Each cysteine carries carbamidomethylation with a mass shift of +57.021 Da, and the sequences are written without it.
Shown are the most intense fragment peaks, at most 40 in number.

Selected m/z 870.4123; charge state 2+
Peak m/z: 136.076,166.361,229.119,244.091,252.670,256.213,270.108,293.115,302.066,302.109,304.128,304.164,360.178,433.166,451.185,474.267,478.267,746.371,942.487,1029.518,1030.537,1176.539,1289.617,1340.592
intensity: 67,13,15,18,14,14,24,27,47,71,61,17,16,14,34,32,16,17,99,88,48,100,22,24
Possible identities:
  GTYEIM[+15.9949]SPEEIGLER, probable, 90%
PTMs: oxidation on M6; Calculated mass: 1738.8084 Da; Precursor error: +1.0 ppm; Share of listed intensity explained: 62%; Observed mass: 1738.810 Da; Order not fixed by the main ion series: G1-E4, P8-I11, G12-L13, E14-R15
Fragment assignments: 304.164: y2 | 474.267: y4 | 942.487: y8 | 1029.518: y9 | 1176.539: y10 | 1289.617: y11 | 451.185: b4 | 304.128: b3-H2O | 433.166: b4-H2O | 293.115: int. YE | 136.076: imm Y

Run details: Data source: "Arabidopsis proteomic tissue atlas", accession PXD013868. Sample from Arabidopsis thaliana. Experimental condition: strain: Columbia-0; genotype: wild type. Digestion of the proteins employed trypsin. Mass spectrometer: Q Exactive HF. Fragmentation method: HCD.